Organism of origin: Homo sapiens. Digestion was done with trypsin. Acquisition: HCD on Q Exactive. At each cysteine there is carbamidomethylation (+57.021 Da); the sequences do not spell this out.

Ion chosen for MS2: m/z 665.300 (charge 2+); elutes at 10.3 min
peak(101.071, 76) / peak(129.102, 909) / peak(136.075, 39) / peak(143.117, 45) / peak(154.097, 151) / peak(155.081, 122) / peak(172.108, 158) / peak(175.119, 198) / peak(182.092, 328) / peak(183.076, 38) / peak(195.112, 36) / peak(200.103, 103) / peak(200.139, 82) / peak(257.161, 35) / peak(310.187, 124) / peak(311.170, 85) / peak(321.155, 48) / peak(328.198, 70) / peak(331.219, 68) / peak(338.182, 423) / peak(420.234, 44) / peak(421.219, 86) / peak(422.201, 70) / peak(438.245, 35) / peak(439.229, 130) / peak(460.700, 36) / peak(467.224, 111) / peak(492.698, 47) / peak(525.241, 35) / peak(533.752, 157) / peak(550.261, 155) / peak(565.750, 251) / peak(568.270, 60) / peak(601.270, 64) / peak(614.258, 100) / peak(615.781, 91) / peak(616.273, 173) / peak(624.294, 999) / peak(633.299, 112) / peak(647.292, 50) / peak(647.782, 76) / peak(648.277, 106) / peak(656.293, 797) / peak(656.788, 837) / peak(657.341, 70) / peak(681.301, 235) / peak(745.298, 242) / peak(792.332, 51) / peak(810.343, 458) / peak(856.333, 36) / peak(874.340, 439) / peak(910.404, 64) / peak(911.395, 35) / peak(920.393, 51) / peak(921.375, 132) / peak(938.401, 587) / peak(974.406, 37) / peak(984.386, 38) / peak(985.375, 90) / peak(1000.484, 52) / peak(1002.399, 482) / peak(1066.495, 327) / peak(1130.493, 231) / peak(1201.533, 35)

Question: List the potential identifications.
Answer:
1. QAKQEMM[+15.9949]EYR: 0.95

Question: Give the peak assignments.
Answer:
101.071: a1
136.075: imm Y
172.108: a2
175.119: y1
182.092: b2-H2O
183.076: b2-NH3
200.103: b2
200.139: int. AK
257.161: int. KQ
310.187: b3-H2O
311.170: b3-NH3
321.155: y2-NH3
328.198: b3
338.182: y2
438.245: b4-H2O
439.229: b4-NH3
467.224: y3
492.698: y7-H2O^2+
533.752: y8-CH4SO^2+
550.261: y4-CH4SO
565.750: y8^2+
568.270: b5-NH3
601.270: y9^2+
614.258: y4
633.299: prec-CH4SO^2+
656.293: prec-H2O^2+
656.788: prec-NH3^2+
681.301: y5-CH4SO
745.298: y5
810.343: y6-CH4SO
856.333: y6-H2O
874.340: y6
938.401: y7-CH4SO
974.406: b8-H2O
984.386: y7-H2O
985.375: y7-NH3
1002.399: y7
1066.495: y8-CH4SO
1130.493: y8
1201.533: y9

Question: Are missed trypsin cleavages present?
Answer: The peptide has 1, after K3.